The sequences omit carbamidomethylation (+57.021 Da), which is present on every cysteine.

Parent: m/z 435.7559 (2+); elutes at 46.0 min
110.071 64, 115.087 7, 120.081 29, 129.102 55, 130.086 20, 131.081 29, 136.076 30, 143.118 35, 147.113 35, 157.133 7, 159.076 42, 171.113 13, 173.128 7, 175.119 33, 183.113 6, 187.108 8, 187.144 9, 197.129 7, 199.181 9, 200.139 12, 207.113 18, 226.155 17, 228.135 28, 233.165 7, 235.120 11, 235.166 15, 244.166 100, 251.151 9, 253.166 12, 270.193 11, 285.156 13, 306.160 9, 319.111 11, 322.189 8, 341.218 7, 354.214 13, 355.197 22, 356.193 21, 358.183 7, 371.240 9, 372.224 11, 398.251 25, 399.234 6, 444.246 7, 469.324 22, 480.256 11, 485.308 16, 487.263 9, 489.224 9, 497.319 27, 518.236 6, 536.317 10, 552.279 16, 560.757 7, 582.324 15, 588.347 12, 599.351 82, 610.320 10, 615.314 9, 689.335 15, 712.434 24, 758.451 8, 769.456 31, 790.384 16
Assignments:
* 147.113 = y1
* 244.166 = y2
* 372.224 = y3
* 485.308 = y4
* 599.351 = y5
* 712.434 = y6
* 769.456 = y7
* 159.076 = b2
* 129.102 = y1-H2O
* 130.086 = y1-NH3
* 226.155 = y2-H2O
* 354.214 = y3-H2O
* 355.197 = y3-NH3
* 582.324 = y5-NH3
* 610.320 = b6-NH3
* 131.081 = a2
* 285.156 = internal GIN
* 341.218 = internal INL
* 356.193 = internal NLQ
Proposed peptide: TGINLQPK
Certainty: 0.99
Mods: none | Molecular formula: C38H67N11O12 | Calculated monoisotopic mass: 869.4971 Da | Matched intensity: 46% | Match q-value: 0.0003 | Precursor neutral mass: 869.497 Da | Residues the ladder does not order: none
Probably co-isolated: LRQVIDTQTHTFRE [z=4] - b2 270.193, b3 398.251, b4 497.319, y4 552.279, y5 689.335, y6 790.384

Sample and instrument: Protease: trypsin. Instrument: Orbitrap Exploris 480, HCD.